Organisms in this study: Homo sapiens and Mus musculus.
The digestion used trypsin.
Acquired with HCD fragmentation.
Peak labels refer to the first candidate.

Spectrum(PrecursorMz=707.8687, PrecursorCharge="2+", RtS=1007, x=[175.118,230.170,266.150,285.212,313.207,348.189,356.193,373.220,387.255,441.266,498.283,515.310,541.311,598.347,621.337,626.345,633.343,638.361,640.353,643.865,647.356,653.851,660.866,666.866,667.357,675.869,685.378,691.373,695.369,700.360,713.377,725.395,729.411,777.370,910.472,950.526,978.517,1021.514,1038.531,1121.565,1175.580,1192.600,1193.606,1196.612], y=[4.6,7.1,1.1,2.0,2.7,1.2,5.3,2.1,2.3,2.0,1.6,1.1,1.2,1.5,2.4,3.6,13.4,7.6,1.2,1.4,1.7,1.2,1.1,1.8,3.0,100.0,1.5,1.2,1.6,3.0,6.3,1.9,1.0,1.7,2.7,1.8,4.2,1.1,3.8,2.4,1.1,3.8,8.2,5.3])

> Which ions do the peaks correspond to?
175.118 y1 +R, 373.220 y3 +PT, 541.311 y5 +PA, 638.361 y6 +P, 725.395 y7 +S, 910.472 y9 +GQ, 1038.531 y10 +Q, 777.370 b5, 356.193 y3-NH3, 621.337 y6-NH3, 1021.514 y10-NH3, 441.266 b2-CH4SO, 498.283 b3-CH4SO, 626.345 b4-CH4SO, 713.377 b5-CH4SO, 978.517 b8-CH4SO, 1121.565 b9-H2O, 675.869 p-CH4SO++, 230.170 tag ion

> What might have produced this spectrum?
(+229.16)-M(+15.99)QGQSPPAPTR (prob. 0.99)

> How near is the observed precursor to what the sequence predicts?
The mass error is -0.6 ppm, as the calculated m/z is 707.8691.

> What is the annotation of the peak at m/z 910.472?
Peak at m/z 910.472, assigned y9: the last 9 residues (GQSPPAPTR), charge 1+.

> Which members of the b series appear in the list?
b5.

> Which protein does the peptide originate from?
Cytoskeleton-associated protein 5 (CKAP5, Q14008, Homo sapiens), residues 812 to 822; the same sequence is also encoded elsewhere (other genes: 1).